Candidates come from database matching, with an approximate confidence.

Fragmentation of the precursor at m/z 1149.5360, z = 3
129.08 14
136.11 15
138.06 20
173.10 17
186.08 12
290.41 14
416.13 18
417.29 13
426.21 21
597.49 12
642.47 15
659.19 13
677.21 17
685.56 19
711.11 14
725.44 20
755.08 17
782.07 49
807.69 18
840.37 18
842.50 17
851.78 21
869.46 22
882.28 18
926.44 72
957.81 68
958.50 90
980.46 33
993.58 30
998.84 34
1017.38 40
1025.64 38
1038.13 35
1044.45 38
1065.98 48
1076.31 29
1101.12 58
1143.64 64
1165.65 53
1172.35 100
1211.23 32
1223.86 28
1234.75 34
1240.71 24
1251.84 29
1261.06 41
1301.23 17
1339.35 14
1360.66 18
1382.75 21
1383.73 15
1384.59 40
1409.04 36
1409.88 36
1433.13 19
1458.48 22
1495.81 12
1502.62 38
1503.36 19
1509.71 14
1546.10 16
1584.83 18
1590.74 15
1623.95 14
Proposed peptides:
#1 SLDGASVSEN(+0.98)HEIYMKDSVSAAEVGTGQYATTK	0.35
Measured neutral mass: 3445.586 Da
Peak labels: 869.46: y8 | 926.44: y9 +G | 1025.64: y10 +V | 1301.23: y24^2 | 1409.04: y26^2 +SE | 1502.62: y28^2 +SV | 1044.45: y30^3 +GA | 1623.95: y31^2 +D | 882.28: b16^2 | 1076.31: b20^2 | 1261.06: b24^2 | 1433.13: b28^2 | 1101.12: b32^3 | 129.08: y1-H2O | 426.21: b5-H2O | 173.10: a2 | 416.13: a5 | 1143.64: p-H2O^3 | 136.11: imm Y

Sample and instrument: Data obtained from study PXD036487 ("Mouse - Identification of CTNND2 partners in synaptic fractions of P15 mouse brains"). Taxonomy: Mus musculus. Recorded for this sample: strain: Swiss; material: brain synaptic membrane fraction; time: postnatal day 15. Digestion protease: trypsin. Precursors were fragmented using HCD; instrument: Orbitrap Fusion. Fragments were measured at unit resolution, so match them within 0.5 m/z.